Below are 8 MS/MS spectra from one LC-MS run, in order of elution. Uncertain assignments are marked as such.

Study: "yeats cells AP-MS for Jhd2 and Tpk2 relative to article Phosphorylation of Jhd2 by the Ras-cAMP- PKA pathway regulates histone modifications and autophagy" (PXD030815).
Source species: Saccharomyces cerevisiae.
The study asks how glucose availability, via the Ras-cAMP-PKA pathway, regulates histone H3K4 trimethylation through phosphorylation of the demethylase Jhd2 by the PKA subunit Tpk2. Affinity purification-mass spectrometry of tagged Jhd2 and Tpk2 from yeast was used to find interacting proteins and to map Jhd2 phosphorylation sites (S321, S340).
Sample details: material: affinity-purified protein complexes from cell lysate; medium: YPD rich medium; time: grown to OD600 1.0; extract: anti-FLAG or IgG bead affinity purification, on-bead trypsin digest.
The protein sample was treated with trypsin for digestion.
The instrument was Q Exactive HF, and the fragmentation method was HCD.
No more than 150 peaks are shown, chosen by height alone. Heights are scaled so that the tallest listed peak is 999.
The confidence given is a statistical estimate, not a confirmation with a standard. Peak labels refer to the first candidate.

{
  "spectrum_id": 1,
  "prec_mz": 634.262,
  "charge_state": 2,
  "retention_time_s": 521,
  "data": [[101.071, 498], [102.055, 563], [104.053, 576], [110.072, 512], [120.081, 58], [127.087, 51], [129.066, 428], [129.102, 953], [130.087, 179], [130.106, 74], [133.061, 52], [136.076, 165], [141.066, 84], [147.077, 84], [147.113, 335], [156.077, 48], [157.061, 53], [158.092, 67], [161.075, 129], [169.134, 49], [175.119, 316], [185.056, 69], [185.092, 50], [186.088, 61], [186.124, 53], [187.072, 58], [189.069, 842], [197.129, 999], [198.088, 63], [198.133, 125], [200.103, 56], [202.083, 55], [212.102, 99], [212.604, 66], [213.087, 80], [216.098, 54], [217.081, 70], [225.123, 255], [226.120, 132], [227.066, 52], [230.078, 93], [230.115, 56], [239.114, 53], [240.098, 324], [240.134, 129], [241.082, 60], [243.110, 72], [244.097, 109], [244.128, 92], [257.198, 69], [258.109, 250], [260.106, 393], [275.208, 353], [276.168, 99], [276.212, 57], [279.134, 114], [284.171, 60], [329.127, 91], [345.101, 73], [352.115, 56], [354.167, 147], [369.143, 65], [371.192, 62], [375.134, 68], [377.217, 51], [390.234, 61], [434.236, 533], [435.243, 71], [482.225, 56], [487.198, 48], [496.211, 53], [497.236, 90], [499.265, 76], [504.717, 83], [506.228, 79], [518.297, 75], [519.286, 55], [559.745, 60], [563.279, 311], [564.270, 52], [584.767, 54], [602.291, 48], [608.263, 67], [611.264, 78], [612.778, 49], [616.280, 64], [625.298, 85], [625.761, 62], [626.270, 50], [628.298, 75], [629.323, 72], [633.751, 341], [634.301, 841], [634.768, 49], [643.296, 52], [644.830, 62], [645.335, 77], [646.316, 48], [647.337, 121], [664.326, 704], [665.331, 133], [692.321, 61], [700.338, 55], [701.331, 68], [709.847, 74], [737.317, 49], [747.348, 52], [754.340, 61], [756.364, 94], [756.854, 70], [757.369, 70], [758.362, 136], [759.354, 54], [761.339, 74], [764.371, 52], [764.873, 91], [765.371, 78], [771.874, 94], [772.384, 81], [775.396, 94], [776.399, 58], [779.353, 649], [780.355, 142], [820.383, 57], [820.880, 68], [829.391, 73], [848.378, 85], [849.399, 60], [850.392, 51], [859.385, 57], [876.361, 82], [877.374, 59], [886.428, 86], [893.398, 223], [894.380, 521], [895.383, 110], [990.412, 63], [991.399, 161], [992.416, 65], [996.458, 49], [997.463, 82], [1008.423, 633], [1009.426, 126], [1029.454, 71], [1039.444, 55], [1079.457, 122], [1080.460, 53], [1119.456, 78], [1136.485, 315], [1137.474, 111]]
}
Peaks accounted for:
mz,ion
102.055,imm(E)
104.053,imm(M)
158.092,y1-NH3
161.075,a2
175.119,y1
189.069,b2
260.106,b3
276.168,y2
375.134,b4
377.217,y3
434.236,y4
435.243,y4 isotope
504.717,y9++
559.745,y11-H2O++
563.279,y5
646.316,y6-H2O
664.326,y6
665.331,y6 isotope
761.339,y7-H2O
779.353,y7
780.355,y7 isotope
893.398,y8
990.412,y9-H2O
991.399,y9-NH3
1008.423,y9
1009.426,y9 isotope
1079.457,y10
1080.460,y10 isotope
1119.456,y11-NH3
1136.485,y11
Proposed peptide: MGAN(+0.98)NDTEGTTR (prob. 0.50); MGANN(+0.98)DTEGTTR (prob. 0.50)
Localization is not certain.
Taxon: Saccharomyces cerevisiae

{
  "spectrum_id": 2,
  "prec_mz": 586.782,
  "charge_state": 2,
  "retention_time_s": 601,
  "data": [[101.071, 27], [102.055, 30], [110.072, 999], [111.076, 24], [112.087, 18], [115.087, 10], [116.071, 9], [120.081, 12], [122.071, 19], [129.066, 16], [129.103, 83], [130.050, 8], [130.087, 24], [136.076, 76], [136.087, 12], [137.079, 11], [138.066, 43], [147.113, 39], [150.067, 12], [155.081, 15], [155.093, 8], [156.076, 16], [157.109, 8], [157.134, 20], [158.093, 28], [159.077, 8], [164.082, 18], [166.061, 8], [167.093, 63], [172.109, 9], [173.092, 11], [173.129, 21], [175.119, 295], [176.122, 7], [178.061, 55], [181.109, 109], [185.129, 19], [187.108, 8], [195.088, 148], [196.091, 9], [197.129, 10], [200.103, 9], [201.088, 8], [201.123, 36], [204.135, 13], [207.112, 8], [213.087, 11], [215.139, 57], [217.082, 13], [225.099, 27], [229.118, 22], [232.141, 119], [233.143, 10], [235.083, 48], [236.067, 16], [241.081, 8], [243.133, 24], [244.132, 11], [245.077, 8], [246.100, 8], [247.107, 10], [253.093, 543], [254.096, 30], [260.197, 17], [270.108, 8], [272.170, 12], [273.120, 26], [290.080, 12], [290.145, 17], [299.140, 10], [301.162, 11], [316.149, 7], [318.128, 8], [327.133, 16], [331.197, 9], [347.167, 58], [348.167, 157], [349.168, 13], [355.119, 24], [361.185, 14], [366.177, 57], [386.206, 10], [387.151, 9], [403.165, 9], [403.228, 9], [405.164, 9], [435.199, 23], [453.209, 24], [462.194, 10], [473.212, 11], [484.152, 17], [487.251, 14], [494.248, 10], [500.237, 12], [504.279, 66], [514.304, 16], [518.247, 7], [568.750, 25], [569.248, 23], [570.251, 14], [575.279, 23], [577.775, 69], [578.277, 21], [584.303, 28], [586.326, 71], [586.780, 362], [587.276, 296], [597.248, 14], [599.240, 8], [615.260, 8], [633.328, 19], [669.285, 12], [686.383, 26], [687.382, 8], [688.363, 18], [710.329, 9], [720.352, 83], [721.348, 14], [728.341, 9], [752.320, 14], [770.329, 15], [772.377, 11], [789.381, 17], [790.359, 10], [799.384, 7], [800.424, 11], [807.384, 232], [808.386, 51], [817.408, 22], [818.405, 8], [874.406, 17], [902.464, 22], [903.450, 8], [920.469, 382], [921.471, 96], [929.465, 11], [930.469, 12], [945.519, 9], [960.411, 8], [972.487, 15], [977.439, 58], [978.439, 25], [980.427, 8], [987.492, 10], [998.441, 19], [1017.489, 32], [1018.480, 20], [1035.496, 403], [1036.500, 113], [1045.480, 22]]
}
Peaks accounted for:
mz,ion
102.055,imm(E)
110.072,imm(H)
111.076,imm(H) isotope
112.087,imm(R-NH3)
157.109,y1-H2O
158.093,y1-NH3
173.129,LS-CO internal
175.119,y1
176.122,y1 isotope
197.129,TI-H2O internal
201.123,LS internal
215.139,TI internal
217.082,SE internal
225.099,a2
229.118,DL internal
235.083,b2-H2O
253.093,b2
254.096,b2 isotope
273.120,y2-NH3
290.145,y2
316.149,DLS internal
318.128,SET internal
348.167,b3-H2O
349.168,b3-H2O isotope
366.177,b3
386.206,y3-NH3
403.228,y3
405.164,SSET internal
435.199,b4-H2O
453.209,b4
487.251,y4-NH3
504.279,y4
518.247,y9++
577.775,parent-H2O++
578.277,parent-H2O++ isotope
586.780,parent++
669.285,b6
720.352,y6
752.320,b7-H2O
770.329,b7
789.381,y7-H2O
790.359,y7-NH3
807.384,y7
808.386,y7 isotope
902.464,y8-H2O
903.450,y8-NH3
920.469,y8
921.471,y8 isotope
980.427,b9-H2O
998.441,b9
1017.489,y9-H2O
1035.496,y9
1036.500,y9 isotope
Proposed peptide: HDLSSETIDR (prob. 0.99)
Modified residues: none | Formula: C47H77N15O20 | Matched intensity: 66% | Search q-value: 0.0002 | Taxon: Saccharomyces cerevisiae | Termini: one end was not made by the enzyme

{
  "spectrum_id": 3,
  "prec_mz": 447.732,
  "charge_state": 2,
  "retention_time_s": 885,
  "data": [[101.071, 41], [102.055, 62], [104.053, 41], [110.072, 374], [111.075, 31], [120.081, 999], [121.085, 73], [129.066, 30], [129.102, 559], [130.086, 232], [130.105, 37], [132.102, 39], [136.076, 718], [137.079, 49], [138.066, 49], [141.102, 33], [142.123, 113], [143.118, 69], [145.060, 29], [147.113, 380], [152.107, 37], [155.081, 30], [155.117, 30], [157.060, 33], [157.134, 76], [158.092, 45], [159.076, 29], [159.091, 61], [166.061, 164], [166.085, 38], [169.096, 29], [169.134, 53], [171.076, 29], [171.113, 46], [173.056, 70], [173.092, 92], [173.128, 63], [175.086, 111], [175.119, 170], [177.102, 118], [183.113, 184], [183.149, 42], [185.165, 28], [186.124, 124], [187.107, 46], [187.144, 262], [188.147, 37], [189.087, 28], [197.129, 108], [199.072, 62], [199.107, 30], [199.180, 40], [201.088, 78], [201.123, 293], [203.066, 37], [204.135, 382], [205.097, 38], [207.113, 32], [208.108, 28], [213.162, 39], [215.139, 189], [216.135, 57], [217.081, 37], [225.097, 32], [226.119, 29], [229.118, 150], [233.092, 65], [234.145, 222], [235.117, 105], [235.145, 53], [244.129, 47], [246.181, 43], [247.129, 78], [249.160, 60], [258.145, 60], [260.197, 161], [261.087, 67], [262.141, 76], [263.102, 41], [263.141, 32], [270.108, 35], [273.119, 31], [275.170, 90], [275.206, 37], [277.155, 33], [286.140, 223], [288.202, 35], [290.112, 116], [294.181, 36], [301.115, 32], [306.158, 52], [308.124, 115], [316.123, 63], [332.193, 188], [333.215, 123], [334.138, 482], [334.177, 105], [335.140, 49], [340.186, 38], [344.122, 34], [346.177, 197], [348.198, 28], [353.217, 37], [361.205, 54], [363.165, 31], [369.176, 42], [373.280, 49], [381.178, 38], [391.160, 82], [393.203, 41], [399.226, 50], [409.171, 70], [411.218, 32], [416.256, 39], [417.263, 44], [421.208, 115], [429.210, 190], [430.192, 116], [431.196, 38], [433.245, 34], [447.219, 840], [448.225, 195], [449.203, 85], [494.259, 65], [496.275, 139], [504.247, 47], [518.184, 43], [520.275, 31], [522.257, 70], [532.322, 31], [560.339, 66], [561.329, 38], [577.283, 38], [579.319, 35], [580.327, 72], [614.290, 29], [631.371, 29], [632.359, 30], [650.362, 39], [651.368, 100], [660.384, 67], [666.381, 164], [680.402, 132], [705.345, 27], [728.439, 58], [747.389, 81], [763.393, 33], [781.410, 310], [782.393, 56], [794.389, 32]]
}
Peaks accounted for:
mz,ion
120.081,imm(F)
121.085,imm(F) isotope
129.102,y1-H2O
130.086,y1-NH3
130.105,y1-H2O isotope
147.113,y1
244.129,y2-H2O
262.141,y2
263.102,b2
334.138,b3
335.140,b3 isotope
361.205,y3
561.329,y5
632.359,y6
747.389,y7
Proposed peptide: FN(+0.98)ATVVDK (prob. 0.75)

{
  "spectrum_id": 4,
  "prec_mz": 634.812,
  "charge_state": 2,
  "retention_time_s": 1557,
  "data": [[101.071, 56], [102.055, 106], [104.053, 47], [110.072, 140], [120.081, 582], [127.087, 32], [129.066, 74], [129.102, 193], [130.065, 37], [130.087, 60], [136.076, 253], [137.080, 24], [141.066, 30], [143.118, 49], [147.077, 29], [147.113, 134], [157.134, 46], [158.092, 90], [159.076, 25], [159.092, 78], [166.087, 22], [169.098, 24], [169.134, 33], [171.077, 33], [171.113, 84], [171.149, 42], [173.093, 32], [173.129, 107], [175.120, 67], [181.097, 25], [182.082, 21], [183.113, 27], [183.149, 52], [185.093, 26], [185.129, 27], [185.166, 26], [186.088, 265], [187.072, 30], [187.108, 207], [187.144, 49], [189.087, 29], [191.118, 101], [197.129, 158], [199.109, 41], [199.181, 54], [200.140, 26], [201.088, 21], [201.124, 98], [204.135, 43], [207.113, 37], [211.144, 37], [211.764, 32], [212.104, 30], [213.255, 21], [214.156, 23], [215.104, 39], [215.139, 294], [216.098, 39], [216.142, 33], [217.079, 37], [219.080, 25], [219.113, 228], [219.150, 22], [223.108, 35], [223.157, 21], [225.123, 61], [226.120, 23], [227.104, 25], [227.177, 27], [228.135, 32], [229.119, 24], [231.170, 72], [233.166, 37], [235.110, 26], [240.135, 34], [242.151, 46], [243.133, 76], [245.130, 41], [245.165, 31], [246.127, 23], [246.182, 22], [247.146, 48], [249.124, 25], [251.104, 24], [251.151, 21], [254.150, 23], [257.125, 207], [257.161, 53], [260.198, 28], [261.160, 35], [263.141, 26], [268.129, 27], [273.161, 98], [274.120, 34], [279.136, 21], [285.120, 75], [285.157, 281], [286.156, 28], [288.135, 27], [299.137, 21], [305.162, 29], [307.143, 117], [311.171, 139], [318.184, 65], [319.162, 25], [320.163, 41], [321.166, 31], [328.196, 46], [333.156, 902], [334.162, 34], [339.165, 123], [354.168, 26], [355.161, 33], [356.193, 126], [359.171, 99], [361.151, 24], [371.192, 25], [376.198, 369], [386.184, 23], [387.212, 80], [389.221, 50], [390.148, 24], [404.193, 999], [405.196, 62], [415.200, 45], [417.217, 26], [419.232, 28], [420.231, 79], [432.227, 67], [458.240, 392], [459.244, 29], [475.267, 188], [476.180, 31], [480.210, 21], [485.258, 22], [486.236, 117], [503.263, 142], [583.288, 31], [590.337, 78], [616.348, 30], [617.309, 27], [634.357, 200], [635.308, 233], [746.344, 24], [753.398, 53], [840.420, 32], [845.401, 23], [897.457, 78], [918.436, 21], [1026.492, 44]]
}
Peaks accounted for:
mz,ion
102.055,a1
129.102,y1-H2O
130.087,y1-NH3
136.076,imm(Y)
137.080,imm(Y) isotope
147.113,y1
215.139,a2
216.142,a2 isotope
225.123,b2-H2O
243.133,b2
307.143,y2
354.168,b3-H2O
420.231,y3
590.337,y5
753.398,y6
840.420,y7
897.457,y8
1026.492,y9
Proposed peptide: ELEGSYGLLC(+57.02)K (prob. 0.90)
Modified residues: carbamidomethylation on C10 | Formula: C55H89N13O19S | Matched intensity: 14% | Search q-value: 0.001 | Taxon: Saccharomyces cerevisiae | Termini: one end was not made by the enzyme

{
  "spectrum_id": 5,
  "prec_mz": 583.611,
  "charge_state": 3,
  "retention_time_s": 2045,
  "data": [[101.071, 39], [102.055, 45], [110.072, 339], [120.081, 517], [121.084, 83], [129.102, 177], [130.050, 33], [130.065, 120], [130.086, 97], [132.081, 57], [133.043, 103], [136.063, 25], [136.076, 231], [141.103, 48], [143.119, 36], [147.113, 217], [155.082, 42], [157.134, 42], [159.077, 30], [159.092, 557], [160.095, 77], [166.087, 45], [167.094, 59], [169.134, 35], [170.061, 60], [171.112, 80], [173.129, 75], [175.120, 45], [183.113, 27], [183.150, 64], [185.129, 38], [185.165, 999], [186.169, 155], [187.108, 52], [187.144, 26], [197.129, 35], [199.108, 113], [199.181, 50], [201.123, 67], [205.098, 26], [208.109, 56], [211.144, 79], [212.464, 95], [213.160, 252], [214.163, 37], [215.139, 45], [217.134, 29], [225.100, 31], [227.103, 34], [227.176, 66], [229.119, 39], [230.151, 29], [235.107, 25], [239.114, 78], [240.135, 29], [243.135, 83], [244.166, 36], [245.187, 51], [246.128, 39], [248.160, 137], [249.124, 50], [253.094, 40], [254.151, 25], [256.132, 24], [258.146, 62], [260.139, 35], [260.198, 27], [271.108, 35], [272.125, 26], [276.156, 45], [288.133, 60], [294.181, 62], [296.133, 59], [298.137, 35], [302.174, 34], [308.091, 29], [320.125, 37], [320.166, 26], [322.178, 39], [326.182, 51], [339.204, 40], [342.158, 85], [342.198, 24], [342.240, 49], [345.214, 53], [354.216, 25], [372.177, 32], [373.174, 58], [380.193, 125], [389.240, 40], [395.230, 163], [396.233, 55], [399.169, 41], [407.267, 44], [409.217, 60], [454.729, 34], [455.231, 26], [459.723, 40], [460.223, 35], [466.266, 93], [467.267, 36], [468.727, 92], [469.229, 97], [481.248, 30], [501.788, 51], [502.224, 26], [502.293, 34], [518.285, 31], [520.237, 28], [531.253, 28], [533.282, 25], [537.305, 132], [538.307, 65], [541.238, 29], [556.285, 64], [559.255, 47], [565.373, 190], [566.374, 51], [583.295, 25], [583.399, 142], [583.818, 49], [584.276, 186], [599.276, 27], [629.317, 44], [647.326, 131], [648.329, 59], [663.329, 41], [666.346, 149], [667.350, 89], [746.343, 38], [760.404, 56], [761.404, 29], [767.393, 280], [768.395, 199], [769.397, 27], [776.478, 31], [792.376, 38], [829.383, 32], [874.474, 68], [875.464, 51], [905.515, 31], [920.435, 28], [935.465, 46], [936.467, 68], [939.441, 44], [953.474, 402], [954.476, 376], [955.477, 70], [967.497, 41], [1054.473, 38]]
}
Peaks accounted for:
mz,ion
102.055,imm(E)
110.072,imm(H)
120.081,imm(F)
121.084,imm(F) isotope
129.102,y1-H2O
130.086,y1-NH3
133.043,imm(C(cam))
147.113,y1
239.114,b2
258.146,y2-H2O
276.156,y2
296.133,b3
320.166,b6-H2O++
389.240,y3
409.217,b4
518.285,y4
556.285,b5
629.317,y5-H2O
647.326,y5
648.329,y5 isotope
760.404,y6
761.404,y6 isotope
829.383,b8
920.435,y7
Proposed peptide: THGIFTGDC(+57.02)LEELEK (prob. 0.99)
Modified residues: carbamidomethylation on C9 | Formula: C75H117N19O27S | Matched intensity: 20% | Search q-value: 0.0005 | Taxon: Saccharomyces cerevisiae | Termini: one end was not made by the enzyme

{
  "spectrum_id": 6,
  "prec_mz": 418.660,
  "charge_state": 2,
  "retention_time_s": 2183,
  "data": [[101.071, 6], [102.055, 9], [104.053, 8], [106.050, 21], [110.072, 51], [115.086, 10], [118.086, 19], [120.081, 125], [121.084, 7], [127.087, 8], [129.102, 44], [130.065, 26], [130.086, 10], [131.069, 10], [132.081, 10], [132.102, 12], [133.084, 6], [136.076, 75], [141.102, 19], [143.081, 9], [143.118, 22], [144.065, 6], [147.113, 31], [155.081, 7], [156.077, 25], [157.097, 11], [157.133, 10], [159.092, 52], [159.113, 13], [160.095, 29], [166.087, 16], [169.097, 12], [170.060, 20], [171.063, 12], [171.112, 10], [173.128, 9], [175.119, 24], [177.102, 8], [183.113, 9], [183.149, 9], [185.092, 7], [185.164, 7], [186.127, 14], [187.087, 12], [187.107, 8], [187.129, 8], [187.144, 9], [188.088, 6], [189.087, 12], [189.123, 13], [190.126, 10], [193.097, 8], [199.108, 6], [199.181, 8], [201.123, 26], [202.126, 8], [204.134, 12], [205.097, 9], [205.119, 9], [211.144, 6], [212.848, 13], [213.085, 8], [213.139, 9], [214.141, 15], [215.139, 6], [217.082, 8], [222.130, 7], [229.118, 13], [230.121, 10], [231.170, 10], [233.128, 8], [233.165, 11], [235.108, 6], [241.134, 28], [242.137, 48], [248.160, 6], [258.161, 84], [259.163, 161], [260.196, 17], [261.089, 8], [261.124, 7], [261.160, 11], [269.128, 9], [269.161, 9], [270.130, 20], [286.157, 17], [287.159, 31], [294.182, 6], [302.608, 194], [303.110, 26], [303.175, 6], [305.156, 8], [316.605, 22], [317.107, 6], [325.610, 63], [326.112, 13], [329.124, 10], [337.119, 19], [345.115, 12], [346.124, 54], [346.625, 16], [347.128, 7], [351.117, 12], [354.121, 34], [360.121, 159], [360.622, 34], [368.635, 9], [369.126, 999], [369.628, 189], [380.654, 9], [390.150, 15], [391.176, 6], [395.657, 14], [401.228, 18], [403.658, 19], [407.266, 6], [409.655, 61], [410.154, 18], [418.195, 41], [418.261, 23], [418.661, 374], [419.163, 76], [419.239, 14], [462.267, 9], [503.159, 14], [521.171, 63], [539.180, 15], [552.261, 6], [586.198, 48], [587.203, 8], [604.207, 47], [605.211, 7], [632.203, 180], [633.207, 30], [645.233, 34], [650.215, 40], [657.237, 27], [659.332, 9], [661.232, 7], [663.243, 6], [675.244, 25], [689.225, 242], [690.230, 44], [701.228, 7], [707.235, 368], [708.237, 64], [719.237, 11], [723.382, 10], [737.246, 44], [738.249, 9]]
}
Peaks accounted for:
mz,ion
102.055,imm(E)
118.086,y1
189.087,a2
217.082,b2
346.124,b3
347.128,b3 isotope
409.655,parent-H2O++
410.154,parent-H2O++ isotope
418.661,parent++
419.163,parent++ isotope
586.198,b5-H2O
587.203,b5-H2O isotope
604.207,b5
605.211,b5 isotope
701.228,b6-H2O
719.237,b6
Proposed peptide: TDEEEDV (prob. 0.30)

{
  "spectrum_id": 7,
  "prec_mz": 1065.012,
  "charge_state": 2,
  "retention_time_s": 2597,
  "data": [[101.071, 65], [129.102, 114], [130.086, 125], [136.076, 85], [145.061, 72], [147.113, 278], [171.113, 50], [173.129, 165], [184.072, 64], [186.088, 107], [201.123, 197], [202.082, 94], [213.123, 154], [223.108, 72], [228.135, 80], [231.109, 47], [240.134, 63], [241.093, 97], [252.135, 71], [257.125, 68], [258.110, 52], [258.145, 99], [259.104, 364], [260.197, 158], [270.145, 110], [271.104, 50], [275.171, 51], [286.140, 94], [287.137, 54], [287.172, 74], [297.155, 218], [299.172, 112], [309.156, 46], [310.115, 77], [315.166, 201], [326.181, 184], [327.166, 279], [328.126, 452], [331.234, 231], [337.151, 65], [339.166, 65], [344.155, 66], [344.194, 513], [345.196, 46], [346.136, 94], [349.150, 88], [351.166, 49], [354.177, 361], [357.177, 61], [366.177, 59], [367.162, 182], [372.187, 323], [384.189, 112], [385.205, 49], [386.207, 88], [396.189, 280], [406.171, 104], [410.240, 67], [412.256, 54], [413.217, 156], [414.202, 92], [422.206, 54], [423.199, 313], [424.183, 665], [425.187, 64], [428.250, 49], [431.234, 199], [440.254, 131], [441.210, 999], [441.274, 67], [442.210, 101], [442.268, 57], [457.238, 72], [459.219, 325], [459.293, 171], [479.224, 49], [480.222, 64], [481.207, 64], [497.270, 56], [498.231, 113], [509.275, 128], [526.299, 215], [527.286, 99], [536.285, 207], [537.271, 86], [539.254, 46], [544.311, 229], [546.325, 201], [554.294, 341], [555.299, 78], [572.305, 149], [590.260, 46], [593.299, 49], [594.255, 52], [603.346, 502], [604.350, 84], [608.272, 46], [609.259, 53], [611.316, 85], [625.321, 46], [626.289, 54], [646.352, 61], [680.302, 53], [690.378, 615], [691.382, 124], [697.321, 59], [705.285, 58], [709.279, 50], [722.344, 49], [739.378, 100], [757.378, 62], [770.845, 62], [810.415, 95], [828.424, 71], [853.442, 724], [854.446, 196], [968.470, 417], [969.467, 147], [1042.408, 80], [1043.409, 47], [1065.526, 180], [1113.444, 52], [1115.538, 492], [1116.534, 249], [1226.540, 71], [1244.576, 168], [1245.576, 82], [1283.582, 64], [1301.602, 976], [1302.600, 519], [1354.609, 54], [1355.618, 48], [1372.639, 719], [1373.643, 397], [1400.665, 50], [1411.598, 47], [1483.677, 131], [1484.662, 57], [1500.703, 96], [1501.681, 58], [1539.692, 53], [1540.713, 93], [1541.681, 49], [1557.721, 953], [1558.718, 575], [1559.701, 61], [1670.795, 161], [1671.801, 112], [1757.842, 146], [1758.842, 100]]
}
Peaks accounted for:
mz,ion
101.071,imm(Q)
129.102,y1-H2O
130.086,y1-NH3
136.076,imm(Y)
145.061,b2
147.113,y1
171.113,GL internal
173.129,LS-CO internal
184.072,b3-H2O
186.088,GQ internal
201.123,LS internal
202.082,b3
228.135,GGL internal
231.109,a4
240.134,GLS-H2O internal
241.093,b4-H2O
257.125,GQA internal
258.110,AGE internal
258.145,GLS internal
259.104,b4
260.197,y2
287.137,SQA internal
299.172,IGQ internal
315.166,SGGL internal
331.234,y3
344.155,GSQA internal
344.194,a5
345.196,a5 isotope
354.177,b5-H2O
372.187,b5
386.207,SIGQ internal
441.210,b6-H2O
442.210,b6-H2O isotope
442.268,y4-NH3
459.219,b6
459.293,y4
544.311,a7
546.325,y5
554.294,b7-H2O
555.299,b7-H2O isotope
572.305,b7
603.346,y6
604.350,y6 isotope
611.316,b8-H2O
690.378,y7
691.382,y7 isotope
739.378,b9-H2O
757.378,b9
770.845,y15-NH3++
810.415,b10-H2O
828.424,b10
853.442,y8
854.446,y8 isotope
968.470,y9
969.467,y9 isotope
1115.538,y10
1116.534,y10 isotope
1244.576,y11
1245.576,y11 isotope
1283.582,y12-H2O
1301.602,y12
1302.600,y12 isotope
1372.639,y13
1373.643,y13 isotope
1483.677,y14-NH3
1500.703,y14
1557.721,y15
1558.718,y15 isotope
1670.795,y16
1671.801,y16 isotope
1757.842,y17
1758.842,y17 isotope
Proposed peptide: GSGGLSIGQAGEFDYSGSQAIK (prob. 0.99)
Modified residues: none | Formula: C91H141N25O34 | Matched intensity: 67% | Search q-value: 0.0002 | Termini: one end was not made by the enzyme

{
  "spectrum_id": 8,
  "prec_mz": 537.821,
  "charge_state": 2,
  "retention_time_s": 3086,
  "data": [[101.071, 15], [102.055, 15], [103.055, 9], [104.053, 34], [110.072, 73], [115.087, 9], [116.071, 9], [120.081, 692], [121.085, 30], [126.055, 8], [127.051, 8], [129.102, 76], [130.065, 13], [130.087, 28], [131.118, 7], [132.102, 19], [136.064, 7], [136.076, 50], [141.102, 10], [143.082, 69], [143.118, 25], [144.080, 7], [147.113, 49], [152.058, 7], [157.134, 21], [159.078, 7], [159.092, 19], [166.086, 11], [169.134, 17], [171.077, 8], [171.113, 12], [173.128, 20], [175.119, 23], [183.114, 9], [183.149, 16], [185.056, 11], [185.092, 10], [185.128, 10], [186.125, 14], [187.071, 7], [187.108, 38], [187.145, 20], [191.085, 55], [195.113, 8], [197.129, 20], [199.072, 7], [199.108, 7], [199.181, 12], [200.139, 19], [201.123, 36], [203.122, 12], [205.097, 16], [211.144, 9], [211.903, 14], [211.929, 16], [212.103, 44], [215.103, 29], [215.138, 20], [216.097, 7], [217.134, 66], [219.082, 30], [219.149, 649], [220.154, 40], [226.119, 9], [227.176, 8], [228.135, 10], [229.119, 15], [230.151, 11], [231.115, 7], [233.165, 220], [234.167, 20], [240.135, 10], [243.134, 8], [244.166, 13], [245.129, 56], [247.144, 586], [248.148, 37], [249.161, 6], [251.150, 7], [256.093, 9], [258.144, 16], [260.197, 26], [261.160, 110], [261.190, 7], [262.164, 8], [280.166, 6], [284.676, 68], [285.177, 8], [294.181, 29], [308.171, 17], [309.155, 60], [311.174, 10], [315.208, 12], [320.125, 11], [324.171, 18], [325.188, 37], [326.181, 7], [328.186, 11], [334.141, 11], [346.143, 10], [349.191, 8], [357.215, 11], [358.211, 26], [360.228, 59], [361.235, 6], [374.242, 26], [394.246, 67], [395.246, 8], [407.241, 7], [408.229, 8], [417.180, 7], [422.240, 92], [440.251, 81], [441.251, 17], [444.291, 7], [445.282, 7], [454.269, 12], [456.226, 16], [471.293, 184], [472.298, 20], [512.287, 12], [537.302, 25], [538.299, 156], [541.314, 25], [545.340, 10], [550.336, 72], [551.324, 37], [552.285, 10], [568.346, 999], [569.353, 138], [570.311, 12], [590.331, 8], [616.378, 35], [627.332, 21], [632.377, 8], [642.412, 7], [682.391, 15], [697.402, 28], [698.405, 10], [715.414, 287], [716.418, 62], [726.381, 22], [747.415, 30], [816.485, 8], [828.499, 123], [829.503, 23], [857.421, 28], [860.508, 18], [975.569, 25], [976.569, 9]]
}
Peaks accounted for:
mz,ion
120.081,imm(F)
121.085,imm(F) isotope
129.102,y1-H2O
130.087,y1-NH3
147.113,y1
195.113,PP internal
200.139,NI-CO internal
212.103,PN internal
217.134,FP-CO internal
219.149,a2
220.154,a2 isotope
228.135,NI internal
233.165,FI-CO internal
234.167,FI-CO internal isotope
245.129,FP internal
247.144,b2
248.148,b2 isotope
260.197,y2
261.160,FI internal
262.164,FI internal isotope
284.676,y5++
285.177,y5++ isotope
309.155,PPN internal
325.188,PNI internal
357.215,y3-NH3
358.211,y6++
360.228,b3
361.235,b3 isotope
374.242,y3
408.229,FIF internal
422.240,PPNI internal
454.269,y4-NH3
456.226,FPPN internal
471.293,y4
472.298,y4 isotope
551.324,y5-NH3
568.346,y5
569.353,y5 isotope
715.414,y6
716.418,y6 isotope
828.499,y7
829.503,y7 isotope
975.569,y8
976.569,y8 isotope
Proposed peptide: VFIFPPNIK (prob. 0.99)
Modified residues: none | Formula: C55H83N11O11 | Matched intensity: 72% | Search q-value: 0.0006 | Termini: one end was not made by the enzyme